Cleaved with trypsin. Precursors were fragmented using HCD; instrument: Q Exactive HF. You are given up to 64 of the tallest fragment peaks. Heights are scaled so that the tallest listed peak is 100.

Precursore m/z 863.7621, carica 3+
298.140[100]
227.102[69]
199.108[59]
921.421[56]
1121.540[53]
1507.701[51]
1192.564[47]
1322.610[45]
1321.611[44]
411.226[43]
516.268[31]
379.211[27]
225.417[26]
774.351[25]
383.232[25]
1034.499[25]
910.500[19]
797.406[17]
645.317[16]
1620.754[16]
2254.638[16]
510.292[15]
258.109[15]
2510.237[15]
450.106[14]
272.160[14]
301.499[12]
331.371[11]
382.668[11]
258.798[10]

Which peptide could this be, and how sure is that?
ATPEALVESALWEASLFEEHGFR [confident, 99%]

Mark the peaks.
379.211: y3
516.268: y4
645.317: y5
774.351: y6
921.421: y7
1034.499: y8
1121.540: y9
1192.564: y10
1321.611: y11
1507.701: y12
1620.754: y13
199.108: internal TP
227.102: internal PE
272.160: internal SAL
298.140: internal PEA
411.226: internal PEAL
510.292: internal PEALV
1322.610: y11 M+1